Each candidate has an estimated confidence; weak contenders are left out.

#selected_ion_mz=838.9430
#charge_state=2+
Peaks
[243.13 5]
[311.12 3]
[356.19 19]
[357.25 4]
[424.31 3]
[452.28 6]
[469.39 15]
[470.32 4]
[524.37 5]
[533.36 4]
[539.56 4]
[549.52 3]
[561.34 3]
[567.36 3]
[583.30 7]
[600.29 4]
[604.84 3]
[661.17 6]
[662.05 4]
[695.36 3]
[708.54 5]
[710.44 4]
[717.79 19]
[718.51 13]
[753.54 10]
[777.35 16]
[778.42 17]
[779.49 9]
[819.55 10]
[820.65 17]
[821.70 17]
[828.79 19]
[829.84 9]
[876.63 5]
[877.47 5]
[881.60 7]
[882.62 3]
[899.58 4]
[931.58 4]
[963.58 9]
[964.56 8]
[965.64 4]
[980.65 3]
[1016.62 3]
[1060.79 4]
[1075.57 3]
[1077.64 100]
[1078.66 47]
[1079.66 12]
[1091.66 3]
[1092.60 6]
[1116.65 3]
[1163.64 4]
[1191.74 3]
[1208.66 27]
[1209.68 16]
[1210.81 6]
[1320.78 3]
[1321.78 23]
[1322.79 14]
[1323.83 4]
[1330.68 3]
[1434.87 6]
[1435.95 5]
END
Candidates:
1) [Carbamidomethyl]-GQILMPNIGYGSNKK: likely
Observed mass: 1675.871 Da
What each peak is: y5 = 533.36, y7 = 753.54, y9 = 980.65, y10 = 1077.64, y10²⁺ = 539.56, y11 = 1208.66, y11²⁺ = 604.84, y12 = 1321.78, y13 = 1434.87, b2 = 243.13, b3 = 356.19, b4 = 469.39, b5 = 600.29, y11-NH3 = 1191.74, b4-NH3 = 452.28, b5-NH3 = 583.30, a10 = 1116.65, b9-H2O or y9-NH3 = 963.58, b3 M+1 = 357.25, b4 M+1 = 470.32, y10 M+1 = 1078.66, y11 M+1 = 1209.68, y12 M+1 = 1322.79, y13 M+1 = 1435.95

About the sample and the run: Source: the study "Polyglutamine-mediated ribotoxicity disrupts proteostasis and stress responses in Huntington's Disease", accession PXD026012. The study's record names Homo sapiens and Mus musculus. Sample details: method: CID, ion trap MS/MS peak list (MaxQuant). The proteins underwent trypsin digestion. Fragment tolerance: 0.5 m/z.